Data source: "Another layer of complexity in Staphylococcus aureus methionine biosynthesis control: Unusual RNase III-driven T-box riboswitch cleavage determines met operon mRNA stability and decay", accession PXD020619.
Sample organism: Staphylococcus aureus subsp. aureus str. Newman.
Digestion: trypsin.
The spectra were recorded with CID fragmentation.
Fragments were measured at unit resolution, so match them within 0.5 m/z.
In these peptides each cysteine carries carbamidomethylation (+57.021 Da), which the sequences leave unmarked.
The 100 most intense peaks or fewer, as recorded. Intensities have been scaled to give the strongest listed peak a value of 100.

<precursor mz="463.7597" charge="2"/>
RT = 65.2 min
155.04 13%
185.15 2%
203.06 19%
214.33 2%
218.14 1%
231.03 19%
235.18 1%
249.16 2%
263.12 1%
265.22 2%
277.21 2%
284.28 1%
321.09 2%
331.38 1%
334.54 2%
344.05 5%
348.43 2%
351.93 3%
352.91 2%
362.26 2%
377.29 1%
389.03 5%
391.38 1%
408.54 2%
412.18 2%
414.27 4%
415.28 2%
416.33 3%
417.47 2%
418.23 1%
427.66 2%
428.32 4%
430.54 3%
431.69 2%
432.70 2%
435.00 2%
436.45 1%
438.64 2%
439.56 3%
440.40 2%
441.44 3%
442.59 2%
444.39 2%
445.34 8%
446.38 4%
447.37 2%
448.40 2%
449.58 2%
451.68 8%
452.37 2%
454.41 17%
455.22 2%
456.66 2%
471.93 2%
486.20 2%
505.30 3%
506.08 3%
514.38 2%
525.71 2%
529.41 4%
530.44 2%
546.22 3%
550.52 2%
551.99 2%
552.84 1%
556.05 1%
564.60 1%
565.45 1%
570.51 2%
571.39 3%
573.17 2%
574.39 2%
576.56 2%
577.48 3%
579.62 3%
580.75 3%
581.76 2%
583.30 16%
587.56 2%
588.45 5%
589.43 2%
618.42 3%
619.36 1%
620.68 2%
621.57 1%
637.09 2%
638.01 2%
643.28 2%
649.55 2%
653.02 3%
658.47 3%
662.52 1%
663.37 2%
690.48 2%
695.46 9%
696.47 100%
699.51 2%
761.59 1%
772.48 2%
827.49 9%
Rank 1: VMLEGLEK(+8) (confidence 0.99)
Elemental formula: C34[13C]6H71N7[15N]2O13S; Calculated mass: 925.5034 Da; Intensity explained: 49%; Cleavages seen: 5 of 7; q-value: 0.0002; Observed mass: 925.505 Da; Order not fixed by the main ion series: G5-E7
Matched peaks: 155.04 y1, 203.06 a2, 231.03 b2, 344.05 b3, 454.41 y4, 583.30 y5, 696.47 y6, 827.49 y7